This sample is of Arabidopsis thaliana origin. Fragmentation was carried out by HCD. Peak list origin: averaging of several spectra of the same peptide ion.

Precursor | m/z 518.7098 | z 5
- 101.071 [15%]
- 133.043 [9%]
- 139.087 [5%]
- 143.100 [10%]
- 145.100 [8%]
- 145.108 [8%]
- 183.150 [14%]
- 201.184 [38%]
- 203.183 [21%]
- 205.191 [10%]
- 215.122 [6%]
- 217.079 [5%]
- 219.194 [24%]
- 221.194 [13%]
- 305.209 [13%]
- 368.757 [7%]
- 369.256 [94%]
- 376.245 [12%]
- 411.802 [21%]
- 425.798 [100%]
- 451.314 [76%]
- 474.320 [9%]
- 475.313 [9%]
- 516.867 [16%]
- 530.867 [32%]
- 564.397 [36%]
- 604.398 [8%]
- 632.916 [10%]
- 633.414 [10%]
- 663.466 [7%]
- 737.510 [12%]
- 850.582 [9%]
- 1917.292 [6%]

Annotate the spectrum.
451.314 (y1+ +K[iTRAQ8plex]), 564.397 (y2+ +L), 663.466 (y3+ +V), 737.510 (b1+ +[iTRAQ8plex]-K[iTRAQ8plex]), 369.256 (b1++), 850.582 (b2+ +L), 425.798 (b2++), 474.320 (b3++ +P), 530.867 (b4++ +L), 604.398 (b5++ +F), 632.916 (b6++ +G), 217.079 (int TD), 101.071 (immonium Q), 133.043 (immonium C(cam)), 305.209 (whole tag), 633.414 (b6++ iso1)

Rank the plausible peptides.
1. [iTRAQ8plex]-K[iTRAQ8plex]LPLFGC[Carbamidomethyl]TDSAQVLK[iTRAQ8plex] (high)